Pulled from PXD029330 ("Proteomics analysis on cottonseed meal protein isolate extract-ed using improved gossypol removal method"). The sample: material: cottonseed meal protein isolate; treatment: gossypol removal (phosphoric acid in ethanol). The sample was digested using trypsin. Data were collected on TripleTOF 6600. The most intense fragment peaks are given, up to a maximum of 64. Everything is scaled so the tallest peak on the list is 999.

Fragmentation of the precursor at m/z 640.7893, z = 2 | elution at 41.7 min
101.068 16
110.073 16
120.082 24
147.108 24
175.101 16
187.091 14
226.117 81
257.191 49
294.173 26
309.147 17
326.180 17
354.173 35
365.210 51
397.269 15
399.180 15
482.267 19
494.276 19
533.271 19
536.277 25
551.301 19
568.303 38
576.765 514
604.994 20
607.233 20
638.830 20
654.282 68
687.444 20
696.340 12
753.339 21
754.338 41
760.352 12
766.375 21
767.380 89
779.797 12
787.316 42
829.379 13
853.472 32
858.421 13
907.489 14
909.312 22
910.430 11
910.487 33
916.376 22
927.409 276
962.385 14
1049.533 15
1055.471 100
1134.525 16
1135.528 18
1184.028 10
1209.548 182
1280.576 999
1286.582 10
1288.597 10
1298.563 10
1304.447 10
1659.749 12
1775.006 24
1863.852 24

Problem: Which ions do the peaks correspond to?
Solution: y5+ (654.282); y6+ +L (767.380); y7+ +C(+57.02) (927.409); y8+ +Q (1055.471); y9++ +P (576.765); y10+ +G (1209.548); b3+ +AGP (226.117); b4+ +Q (354.173); b7+ +C(+57.02)LC(+57.02) (787.316); b8+ +E (916.376); y9-H2O+ (1134.525); precursor+ (1280.576); Imm-F (120.082); y9-H2O+ isotope (1135.528)

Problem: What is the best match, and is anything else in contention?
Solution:
1) AGPQC(+57.02)LC(+57.02)EAFK (high)

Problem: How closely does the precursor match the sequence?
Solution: Theoretical m/z = 640.7917, thus error = -3.8 ppm.

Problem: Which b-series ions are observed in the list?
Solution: b3, b4, b7 and b8.

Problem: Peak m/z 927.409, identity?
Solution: At m/z 927.409: y7+, corresponding to the last 7 residues (CLCEAFK), charge 1+.

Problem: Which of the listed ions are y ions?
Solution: y5, y6, y7, y8, y9 and y10.